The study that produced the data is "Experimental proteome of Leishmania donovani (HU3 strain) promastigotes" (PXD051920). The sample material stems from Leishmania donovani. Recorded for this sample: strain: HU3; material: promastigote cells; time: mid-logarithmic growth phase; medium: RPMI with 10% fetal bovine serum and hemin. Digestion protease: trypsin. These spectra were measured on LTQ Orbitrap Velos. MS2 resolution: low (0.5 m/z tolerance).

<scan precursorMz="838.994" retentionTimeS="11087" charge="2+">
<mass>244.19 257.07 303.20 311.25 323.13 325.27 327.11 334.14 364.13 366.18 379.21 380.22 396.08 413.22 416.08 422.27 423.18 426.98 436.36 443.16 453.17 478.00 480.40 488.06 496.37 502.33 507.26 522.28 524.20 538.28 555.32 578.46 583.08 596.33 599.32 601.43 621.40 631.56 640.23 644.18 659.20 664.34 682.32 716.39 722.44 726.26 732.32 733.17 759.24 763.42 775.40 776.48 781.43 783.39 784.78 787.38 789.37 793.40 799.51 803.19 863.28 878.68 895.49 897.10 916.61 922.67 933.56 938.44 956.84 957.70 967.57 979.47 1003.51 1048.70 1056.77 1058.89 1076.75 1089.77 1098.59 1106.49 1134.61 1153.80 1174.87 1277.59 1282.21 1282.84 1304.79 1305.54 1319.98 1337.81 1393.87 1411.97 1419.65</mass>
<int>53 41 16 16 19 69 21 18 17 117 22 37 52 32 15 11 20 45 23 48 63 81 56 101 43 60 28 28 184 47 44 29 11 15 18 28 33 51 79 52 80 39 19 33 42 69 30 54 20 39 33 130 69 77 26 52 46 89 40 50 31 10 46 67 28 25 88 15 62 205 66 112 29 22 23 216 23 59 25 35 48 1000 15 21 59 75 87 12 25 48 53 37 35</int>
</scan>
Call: APVQQPVLGWLDLLK, confident
PTMs: none; Formula: C80H129N19O20; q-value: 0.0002; Measured neutral mass: 1675.973 Da
Peak identities: 379.21 b4-NH3; 496.37 a5; 507.26 b5-NH3; 524.20 b5; 601.43 y5; 621.40 b6; 957.70 y8; 1048.70 a10; 1056.77 y9; 1076.75 b10; 1153.80 y10; 1304.79 b12